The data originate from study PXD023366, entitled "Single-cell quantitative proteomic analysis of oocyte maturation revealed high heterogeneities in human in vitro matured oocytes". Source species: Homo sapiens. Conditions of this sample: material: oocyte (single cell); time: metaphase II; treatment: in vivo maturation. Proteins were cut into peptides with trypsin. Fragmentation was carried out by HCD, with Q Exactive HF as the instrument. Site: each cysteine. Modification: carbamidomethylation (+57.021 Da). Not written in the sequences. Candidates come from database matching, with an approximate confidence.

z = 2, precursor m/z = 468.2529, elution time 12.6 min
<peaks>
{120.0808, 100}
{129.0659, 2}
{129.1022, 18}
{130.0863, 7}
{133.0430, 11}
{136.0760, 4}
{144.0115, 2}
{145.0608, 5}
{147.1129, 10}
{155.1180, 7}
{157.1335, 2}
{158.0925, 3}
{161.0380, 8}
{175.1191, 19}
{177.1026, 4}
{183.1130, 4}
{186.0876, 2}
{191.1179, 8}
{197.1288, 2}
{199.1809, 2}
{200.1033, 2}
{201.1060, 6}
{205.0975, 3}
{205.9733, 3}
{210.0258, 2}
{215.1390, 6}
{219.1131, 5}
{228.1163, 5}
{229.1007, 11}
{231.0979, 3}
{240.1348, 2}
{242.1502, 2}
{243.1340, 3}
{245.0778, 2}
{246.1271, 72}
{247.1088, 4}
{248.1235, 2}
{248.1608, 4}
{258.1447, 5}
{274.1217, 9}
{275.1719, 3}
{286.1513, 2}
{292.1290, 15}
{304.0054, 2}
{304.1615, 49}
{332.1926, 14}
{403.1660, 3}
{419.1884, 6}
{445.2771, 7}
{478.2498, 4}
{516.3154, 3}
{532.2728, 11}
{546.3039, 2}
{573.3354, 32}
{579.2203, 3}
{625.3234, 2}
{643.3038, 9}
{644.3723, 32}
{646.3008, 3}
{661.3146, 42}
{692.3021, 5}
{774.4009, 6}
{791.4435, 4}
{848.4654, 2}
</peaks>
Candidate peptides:
1. SGFAGAIGQK	almost certain, 99%
PTMs: none
Formula: C41H66N12O13
Calculated monoisotopic mass: 934.4872 Da
Precursor mass error: +4.3 ppm
Cleavages seen: 9 of 9
From protein: Peroxisomal multifunctional enzyme type 2 (HSD17B4, P51659)
Precursor neutral mass: 934.491 Da
Peptide ends: one end was not made by the enzyme
Residues whose order the peaks leave open: none
What each peak is: {"F immonium": 120.0808, "internal-AG": 129.0659, "y1-H2O": 129.1022, "y1-NH3": 130.0863, "b2": 145.0608, "y1": 147.1129, "internal-GQ-CO": 158.0925, "internal-GF-CO": 177.1026, "internal-GQ": 186.0876, "internal-FA-CO": 191.1179, "internal-AGA": 200.1033, "internal-GF": 205.0975, "internal-FA": 219.1131, "internal-GAI": 242.1502, "y2-NH3": 258.1447, "b3-H2O": 274.1217, "y2": 275.1719, "b3": 292.1290, "y3": 332.1926, "y4": 445.2771, "y5": 516.3154, "y6": 573.3354, "y7": 644.3723, "y8": 791.4435, "y9": 848.4654}